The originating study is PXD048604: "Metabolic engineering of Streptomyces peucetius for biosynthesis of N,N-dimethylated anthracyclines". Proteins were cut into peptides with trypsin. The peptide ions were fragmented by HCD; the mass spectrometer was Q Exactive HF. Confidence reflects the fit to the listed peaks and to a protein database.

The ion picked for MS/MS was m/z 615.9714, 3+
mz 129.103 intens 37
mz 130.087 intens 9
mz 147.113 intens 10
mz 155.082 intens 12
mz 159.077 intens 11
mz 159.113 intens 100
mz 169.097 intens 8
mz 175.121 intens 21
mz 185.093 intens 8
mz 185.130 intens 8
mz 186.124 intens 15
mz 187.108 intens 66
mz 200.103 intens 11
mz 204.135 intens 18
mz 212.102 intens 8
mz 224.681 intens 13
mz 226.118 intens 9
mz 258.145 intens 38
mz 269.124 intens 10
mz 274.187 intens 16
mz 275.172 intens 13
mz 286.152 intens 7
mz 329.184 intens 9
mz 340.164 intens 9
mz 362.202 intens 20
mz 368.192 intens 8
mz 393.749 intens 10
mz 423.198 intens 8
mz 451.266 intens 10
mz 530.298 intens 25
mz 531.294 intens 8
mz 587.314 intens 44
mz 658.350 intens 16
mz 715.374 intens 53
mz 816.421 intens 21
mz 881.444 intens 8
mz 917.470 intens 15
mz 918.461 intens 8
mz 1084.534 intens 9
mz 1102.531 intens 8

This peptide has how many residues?
23 residues long.

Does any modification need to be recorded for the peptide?
No modifications to list.

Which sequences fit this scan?
SVAAGAESAGGATTGAGPASAGK, 0.99

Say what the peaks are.
a2	159.113
b2	187.108
y9	715.374
y7	587.314
b3	258.145
y1-H2O	129.103
y6	530.298
y10	816.421
y4	362.202
y2	204.135
y8	658.350
y2-H2O	186.124
y11	917.470
y3	275.172
int GP	155.082
int AAG	200.103
int SA	159.077
y1	147.113
y1-NH3	130.087
y14-H2O	1084.534
b4	329.184
int AGP	226.118
b2-H2O	169.097
b5-H2O	368.192

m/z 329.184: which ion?
m/z: 329.184 | Ion: b4 | Description: the first 4 residues (SVAA), charge 1+

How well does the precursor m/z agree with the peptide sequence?
The mass error is +3.2 ppm, as the calculated m/z is 615.9694.

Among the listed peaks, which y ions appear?
y1, y2, y3, y4, y6, y7, y8, y9, y10 and y11.

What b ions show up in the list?
b2, b3 and b4.